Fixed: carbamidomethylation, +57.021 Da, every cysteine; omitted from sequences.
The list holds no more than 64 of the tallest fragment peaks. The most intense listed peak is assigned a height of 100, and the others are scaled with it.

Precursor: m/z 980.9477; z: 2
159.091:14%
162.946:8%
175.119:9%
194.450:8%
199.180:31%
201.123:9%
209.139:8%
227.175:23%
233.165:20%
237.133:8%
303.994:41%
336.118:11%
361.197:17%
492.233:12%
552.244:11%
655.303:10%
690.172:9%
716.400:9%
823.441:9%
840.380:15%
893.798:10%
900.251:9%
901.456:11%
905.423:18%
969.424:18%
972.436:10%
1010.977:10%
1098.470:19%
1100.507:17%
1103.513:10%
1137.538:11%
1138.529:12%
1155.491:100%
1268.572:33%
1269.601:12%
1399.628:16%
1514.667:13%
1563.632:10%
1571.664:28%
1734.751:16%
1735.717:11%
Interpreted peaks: 1155.491 y9, 1268.572 y10, 199.180 a2, 1571.664 y13, 227.175 b2, 1098.470 y8, 969.424 y7, 361.197 y2, 1399.628 y11, 840.380 y6, 159.091 imm(W), 492.233 y3, 336.118 int YGD, 655.303 y4, 1103.513 b10-H2O, 972.436 precursor-NH3++, 175.119 y1
Peptide: ILYGDMLGEENAYMWR
P(correct): 0.99
Modified residues: none
Molecular formula: C88H129N21O26S2
Mass error: -2.6 ppm
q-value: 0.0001
Source protein: Solute carrier family 25 member 3 (slc25a3b, Q7ZV45)
Residues: 140-155
Species: Danio rerio
Precursor neutral mass: 1959.881 Da
Residues the ladder does not order: G4-D5, N11-A12

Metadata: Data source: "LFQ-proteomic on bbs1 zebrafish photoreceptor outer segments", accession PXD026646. The specimen is from Danio rerio. The sample: material: photoreceptor outer segments (retina); genotype: bbs1 knockout; time: adult, 5 months; extract: sucrose gradient enriched outer segments. Enzyme: trypsin. The mass spectrometer used was Q Exactive HF, with HCD as the fragmentation method.